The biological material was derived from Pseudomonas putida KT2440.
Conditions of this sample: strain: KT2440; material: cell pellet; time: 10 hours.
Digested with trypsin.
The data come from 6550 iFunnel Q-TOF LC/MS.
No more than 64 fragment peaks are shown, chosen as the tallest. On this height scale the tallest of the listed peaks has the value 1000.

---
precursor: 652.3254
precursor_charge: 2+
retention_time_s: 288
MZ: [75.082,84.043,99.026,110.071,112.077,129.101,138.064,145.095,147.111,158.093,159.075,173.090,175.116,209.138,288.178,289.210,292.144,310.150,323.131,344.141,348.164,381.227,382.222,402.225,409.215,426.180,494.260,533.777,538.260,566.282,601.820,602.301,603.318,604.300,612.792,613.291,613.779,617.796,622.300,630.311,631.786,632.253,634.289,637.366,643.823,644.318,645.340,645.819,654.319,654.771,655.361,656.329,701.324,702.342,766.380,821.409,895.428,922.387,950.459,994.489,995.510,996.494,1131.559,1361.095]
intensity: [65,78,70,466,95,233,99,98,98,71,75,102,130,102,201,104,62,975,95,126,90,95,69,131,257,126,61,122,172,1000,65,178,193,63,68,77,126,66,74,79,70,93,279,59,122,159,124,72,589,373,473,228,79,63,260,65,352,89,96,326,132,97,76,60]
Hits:
1) TAHVEYNSNIR (highly likely, 90%)
Mods: none
Calculated mass: 1302.6317 Da
Intensity explained: 44%
Source protein: Elongation factor Tu-B (tufB, Q88QN7)
Position in protein: 65-75
Order not shown by the fragments: T1-A2, N7-I10
Identified fragments:
566.282  y9^2
310.150  b3
110.071  imm H
895.428  y7
994.489  y8
766.380  y6
409.215  b4
603.318  y5
538.260  b5
175.116  y1
173.090  b2
145.095  a2
701.324  b6
84.043  imm E-H2O
1131.559  y9
158.093  y1-NH3
292.144  b3-H2O